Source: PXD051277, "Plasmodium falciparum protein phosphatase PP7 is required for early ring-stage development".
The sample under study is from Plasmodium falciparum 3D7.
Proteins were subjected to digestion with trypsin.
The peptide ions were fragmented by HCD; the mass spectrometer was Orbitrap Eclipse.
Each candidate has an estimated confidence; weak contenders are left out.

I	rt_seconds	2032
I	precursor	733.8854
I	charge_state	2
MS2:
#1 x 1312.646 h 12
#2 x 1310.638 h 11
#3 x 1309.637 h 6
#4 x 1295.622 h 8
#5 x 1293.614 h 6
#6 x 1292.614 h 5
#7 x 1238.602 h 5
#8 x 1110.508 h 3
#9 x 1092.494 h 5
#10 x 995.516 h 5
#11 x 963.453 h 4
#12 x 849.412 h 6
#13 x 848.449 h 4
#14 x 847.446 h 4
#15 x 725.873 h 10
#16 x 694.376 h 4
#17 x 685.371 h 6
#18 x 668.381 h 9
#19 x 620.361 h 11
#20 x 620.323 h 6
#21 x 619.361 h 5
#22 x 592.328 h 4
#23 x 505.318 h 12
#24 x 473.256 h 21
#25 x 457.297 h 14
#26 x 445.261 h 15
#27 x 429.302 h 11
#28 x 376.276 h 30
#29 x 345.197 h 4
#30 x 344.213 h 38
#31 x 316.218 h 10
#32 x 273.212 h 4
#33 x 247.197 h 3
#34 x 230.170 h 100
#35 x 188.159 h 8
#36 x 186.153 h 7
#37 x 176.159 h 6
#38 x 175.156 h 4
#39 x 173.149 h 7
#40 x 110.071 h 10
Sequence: (tmt)-NEFNNNEK(tmt), very strong
Mods: a TMT 6/10/11-plex tag on the N-terminus and a TMT 6/10/11-plex tag on K8 | Formula: C57[13C]8H101N15[15N]2O21 | Monoisotopic mass: 1465.7567 Da | Matched intensity: 56% | Cleavages seen: 6 of 7 | Protein: GPI-anchored micronemal antigen (PF3D7_0828800, Q8IBB9) | Taxon: Plasmodium falciparum | Stretches of unproven order: none
Annotated peaks: 230.170 [tag ion]; 316.218 [a1]; 344.213 [b1]; 376.276 [y1]; 445.261 [a2]; 473.256 [b2]; 505.318 [y2]; 592.328 [a3]; 619.361 [y3]; 620.323 [b3]; 847.446 [y5]; 848.449 [y5 isotope]